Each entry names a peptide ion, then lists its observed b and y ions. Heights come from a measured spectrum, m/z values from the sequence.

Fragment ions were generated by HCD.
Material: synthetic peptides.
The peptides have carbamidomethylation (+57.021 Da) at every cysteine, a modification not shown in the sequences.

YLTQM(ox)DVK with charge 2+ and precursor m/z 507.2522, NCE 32
147.113 130 y1
246.181 250 y2
277.155 200 b2
361.208 50 y3
369.179 20 y6^2+
508.244 140 y4
636.302 130 y5
737.350 999 y6
850.434 230 y7

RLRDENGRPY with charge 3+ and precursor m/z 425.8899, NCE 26
213.650 114 b3^2+
270.192 68 b2
271.164 999 b4^2+
279.134 726 y2
335.685 477 b5^2+
392.707 91 b6^2+
421.217 91 b7^2+
492.257 795 y4
499.268 250 b8^2+
560.281 159 y9^2+
606.299 340 y5
735.342 363 y6
850.369 45 y7

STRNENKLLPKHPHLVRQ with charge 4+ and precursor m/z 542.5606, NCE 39
147.076 809 y1
326.698 220 y5^2+
375.224 170 y6^2+
385.216 60 b10^3+
402.246 100 y3
443.754 100 y7^2+
459.231 100 b4
472.251 150 b8^2+
515.330 350 y4
556.328 90 y9^2+
588.274 200 b5
652.389 270 y5
702.317 260 b6
749.442 999 y6
830.411 180 b7
886.501 150 y7

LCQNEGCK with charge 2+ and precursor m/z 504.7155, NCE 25
147.113 70 y1
274.122 639 b2
307.143 30 y2
364.165 120 y3
402.181 40 b3
448.173 699 y7^2+
493.208 60 y4
607.250 260 y5
645.266 20 b5
735.309 999 y6
895.340 390 y7

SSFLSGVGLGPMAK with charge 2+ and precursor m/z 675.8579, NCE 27
147.113 50 y1
175.071 40 b2
218.150 70 y2
322.140 410 b3
349.190 10 y3
435.224 130 b4
446.243 150 y4
503.265 330 y5
515.292 30 y11^2+
522.256 70 b5
579.277 40 b6
588.826 50 y12^2+
616.349 90 y6
632.342 10 y13^2+
673.370 639 y7
678.346 50 b7
735.367 30 b8
772.439 130 y8
829.460 519 y9
848.451 20 b9
905.473 20 b10
916.492 999 y10
1029.576 270 y11
1176.645 50 y12

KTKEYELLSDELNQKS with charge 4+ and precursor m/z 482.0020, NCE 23
106.050 141 y1
230.150 10 b2
234.145 101 y2
238.627 61 y4^2+
295.169 121 y5^2+
362.203 91 y3
446.742 121 b7^2+
476.246 969 y4
487.287 10 b4
503.284 202 b8^2+
546.800 71 b9^2+
589.330 202 y5
604.314 656 b10^2+
668.835 999 b11^2+
718.373 20 y6
725.377 61 b12^2+
779.393 10 b6
782.399 20 b13^2+
846.428 20 b14^2+
892.477 40 b7
1005.562 20 b8

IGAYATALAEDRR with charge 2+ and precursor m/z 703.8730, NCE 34
171.113 420 b2
175.119 999 y1
242.150 500 b3
331.220 809 y2
380.209 40 y6^2+
405.213 60 b4
446.247 50 y3
466.251 60 y8^2+
476.250 80 b5
501.770 80 y9^2+
583.302 200 y10^2+
618.820 90 y11^2+
646.327 120 y5
647.331 340 y12^2+
648.335 200 b7
761.419 50 b8
830.448 60 y7
931.496 140 y8
1002.533 60 y9
1076.526 60 b11
1232.627 60 b12